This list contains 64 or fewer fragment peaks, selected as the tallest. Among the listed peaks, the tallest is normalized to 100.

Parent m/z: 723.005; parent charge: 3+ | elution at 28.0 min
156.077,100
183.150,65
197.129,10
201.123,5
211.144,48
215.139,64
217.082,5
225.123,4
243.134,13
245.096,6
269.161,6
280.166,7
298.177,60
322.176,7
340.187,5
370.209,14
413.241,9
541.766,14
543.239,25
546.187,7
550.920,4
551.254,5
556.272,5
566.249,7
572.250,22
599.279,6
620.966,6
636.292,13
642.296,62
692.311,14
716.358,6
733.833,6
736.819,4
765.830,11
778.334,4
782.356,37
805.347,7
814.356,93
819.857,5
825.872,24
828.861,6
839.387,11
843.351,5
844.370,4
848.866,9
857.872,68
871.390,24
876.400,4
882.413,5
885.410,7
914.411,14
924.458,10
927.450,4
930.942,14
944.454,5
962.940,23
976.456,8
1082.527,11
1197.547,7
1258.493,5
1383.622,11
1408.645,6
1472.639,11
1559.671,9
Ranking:
- EIPLSPM[+15.9949]GEDSAPRDADTLH: 99%
PTMs: oxidation on M7; Molecular formula: C90H143N25O35S; Theoretical neutral mass: 2165.9899 Da; Explained intensity: 79%; Cleavages seen: 13 of 19; Protein match: Butyrophilin subfamily 1 member A1 (BTN1A1, Q13410); Stretches of unproven order: E1-I2, G8-E9, S11-A12, P13-D15, A16-D17
Explained peaks: 156.08 -> y1 | 183.15 -> int IP-CO | 201.12 -> int LS | 211.14 -> int IP | 215.14 -> a2 | 217.08 -> int DT | 225.12 -> b2-H2O | 243.13 -> b2 | 245.10 -> int PM[+15.9949] | 269.16 -> y2 | 280.17 -> int PLS-H2O | 298.18 -> int PLS | 322.18 -> b3-H2O | 340.19 -> b3 | 370.21 -> y3 | 541.77 -> y10^2 | 546.19 -> int PM[+15.9949]GED | 556.27 -> y5 | 599.28 -> y11^2 | 642.30 -> y18^3 | 692.31 -> y13^2 | 733.83 -> y14-CH4SO^2 | 765.83 -> y14^2 | 782.36 -> y15-CH4SO^2 | 805.35 -> y15-H2O^2 | 814.36 -> y15^2 | 825.87 -> y16-CH4SO^2 | 848.87 -> y16-H2O^2 | 857.87 -> y16^2 | 882.41 -> y17-CH4SO^2 | 914.41 -> y17^2 | 924.46 -> y8 | 930.94 -> y18-CH4SO^2 | 962.94 -> y18^2 | 1082.53 -> y10 | 1197.55 -> y11 | 1383.62 -> y13

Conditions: Sample source (organism): Homo sapiens. The sample: material: breast milk. Fragmentation by HCD.